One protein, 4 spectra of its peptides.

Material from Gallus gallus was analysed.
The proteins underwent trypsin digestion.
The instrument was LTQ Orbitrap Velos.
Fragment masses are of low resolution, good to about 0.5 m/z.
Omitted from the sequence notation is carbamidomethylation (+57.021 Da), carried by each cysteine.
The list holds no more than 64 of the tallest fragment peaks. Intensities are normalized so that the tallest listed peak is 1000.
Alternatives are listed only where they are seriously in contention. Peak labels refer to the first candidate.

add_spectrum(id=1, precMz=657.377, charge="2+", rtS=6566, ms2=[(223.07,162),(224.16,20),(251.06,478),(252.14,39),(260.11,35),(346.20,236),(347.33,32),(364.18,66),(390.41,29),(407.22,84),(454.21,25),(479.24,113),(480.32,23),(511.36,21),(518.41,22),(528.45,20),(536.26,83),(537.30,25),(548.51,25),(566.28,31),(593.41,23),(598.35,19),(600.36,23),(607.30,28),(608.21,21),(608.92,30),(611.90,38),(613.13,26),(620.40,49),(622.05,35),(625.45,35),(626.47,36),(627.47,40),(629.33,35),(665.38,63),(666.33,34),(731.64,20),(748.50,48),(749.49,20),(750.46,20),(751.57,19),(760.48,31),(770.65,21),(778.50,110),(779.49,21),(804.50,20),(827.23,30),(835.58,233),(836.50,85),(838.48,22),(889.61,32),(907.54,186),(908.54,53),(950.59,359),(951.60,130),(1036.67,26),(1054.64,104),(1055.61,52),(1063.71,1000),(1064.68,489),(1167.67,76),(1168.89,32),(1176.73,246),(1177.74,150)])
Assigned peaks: y2 (260.11), y3 (407.22), y4 (536.26), y6 (748.50), y7 (835.58), y8 (950.59), y9 (1063.71), y10 (1176.73), b2 (251.06), b3 (364.18), b4 (479.24), b5 (566.28), b6 (665.38), b7 (778.50), b8 (907.54), b9 (1054.64), b10 (1167.67), y4-H2O (518.41), b3-H2O (346.20), b7-H2O (760.48), b8-H2O (889.61), b9-H2O (1036.67), a2 (223.07), a7 (750.46), b4 iso1 (480.32), y4 iso1 (537.30), b6 iso1 (666.33), y6 iso1 (749.49), b7 iso1 (779.49), y7 iso1 (836.50), b8 iso1 (908.54), y8 iso1 (951.60), b9 iso1 (1055.61), y9 iso1 (1064.68), y10 iso1 (1177.74)
Best hit: HLIDSVIEFLK, probability 99%

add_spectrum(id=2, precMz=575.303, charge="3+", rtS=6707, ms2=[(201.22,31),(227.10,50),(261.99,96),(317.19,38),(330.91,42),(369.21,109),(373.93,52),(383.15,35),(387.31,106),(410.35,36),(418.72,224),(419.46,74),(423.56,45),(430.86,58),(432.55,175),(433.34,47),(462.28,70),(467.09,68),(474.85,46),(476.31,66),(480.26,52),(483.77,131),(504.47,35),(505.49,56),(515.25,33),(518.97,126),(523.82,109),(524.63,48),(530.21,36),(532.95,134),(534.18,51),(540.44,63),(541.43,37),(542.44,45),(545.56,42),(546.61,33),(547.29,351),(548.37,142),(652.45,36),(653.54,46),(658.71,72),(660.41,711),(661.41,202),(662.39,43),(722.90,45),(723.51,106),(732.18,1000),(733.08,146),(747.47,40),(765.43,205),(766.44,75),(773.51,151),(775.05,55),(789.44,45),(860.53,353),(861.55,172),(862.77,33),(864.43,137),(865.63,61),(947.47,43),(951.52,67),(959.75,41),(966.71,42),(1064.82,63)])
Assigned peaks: y3 (317.19), y5 (547.29), y6 (660.41), y7 (773.51), y7^2+ (387.31), y8 (860.53), y8^2+ (430.86), y9^2+ (480.26), y13^2+ (732.18), b2 (261.99), b5 (652.45), b6 (765.43), b7 (864.43), b8 (951.52), b8^2+ (476.31), b9^2+ (532.95), b14^2+ (789.44), b6-H2O (747.47), b9-H2O^2+ (523.82), y5 iso1 (548.37), y6 iso1 (661.41), b6 iso1 (766.44), y8 iso1 (861.55), b7 iso1 (865.63)
Best hit: TCFDKIVSLIDDAVK, probability 99%

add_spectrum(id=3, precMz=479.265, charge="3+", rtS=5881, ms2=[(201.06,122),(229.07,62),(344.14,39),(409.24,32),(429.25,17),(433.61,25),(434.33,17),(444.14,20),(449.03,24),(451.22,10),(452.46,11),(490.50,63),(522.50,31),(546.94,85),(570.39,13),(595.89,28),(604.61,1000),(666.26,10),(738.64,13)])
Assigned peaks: y3 (409.24), y4 (522.50), y7^2+ (433.61), y8^2+ (490.50), y9^2+ (546.94), y10^2+ (604.61), b2 (229.07), b3 (344.14), b5 (570.39), a2 (201.06)
Best hit: DIDILKSEISFR, probability 99%

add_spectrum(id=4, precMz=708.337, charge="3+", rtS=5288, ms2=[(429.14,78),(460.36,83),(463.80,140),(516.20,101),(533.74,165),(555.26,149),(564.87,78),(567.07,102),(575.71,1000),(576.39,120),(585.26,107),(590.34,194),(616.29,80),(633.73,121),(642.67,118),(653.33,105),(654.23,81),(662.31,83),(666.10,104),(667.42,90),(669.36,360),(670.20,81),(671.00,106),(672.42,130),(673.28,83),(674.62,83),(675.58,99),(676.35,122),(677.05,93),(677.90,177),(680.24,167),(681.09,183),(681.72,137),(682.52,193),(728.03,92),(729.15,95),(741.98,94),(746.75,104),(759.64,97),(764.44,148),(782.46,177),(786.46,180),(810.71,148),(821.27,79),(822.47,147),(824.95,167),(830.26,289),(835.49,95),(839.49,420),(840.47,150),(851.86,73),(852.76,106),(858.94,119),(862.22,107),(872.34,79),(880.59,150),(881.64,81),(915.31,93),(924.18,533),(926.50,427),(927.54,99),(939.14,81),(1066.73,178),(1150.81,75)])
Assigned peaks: y4 (555.26), y5 (669.36), y6 (782.46), y7 (839.49), y8 (926.50), y8^2+ (463.80), y13^2+ (786.46), y15^2+ (880.59), y16^2+ (924.18), b13^2+ (728.03), y6-H2O (764.44), y11^2+ or b11^2+ (642.67), y7-NH3 or b7-H2O (822.47), y5 iso1 (670.20), y8 iso1 (927.54)
Best hit: EFSTSCKPFISGLNFCTK, probability 99%

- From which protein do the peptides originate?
  Apolipoprotein B (APOB, A0A8V0XV56).